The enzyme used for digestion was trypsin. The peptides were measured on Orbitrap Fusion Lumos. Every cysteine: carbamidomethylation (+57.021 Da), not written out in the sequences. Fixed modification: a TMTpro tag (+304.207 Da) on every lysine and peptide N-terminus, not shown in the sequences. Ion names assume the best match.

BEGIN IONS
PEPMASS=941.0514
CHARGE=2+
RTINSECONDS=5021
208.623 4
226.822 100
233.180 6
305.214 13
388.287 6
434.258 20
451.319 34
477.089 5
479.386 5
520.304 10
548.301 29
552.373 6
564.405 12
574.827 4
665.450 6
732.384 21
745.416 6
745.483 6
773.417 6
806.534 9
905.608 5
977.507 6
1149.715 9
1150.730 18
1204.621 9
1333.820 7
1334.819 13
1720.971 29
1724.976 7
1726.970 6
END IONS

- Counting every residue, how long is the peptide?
  Residue count: 11.

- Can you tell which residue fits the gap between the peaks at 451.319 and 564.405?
  Gap 113.086: leucine or isoleucine (L/I), residue mass 113.084.

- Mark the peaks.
  y1 +K (451.319), y2 +L (564.405), y4 +EI (806.534), y5 +V (905.608), y7 +PF (1149.715), y9 +PS (1333.820), b1 +E (434.258), b2 +N (548.301), b4 +PS (732.384), b8 (1204.621), a2 (520.304), cleaved tag (305.214)

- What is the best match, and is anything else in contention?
  ENPSPFVEILK, probability 99%

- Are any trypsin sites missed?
  Count: 0.

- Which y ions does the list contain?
  y1, y2, y4, y5, y7 and y9.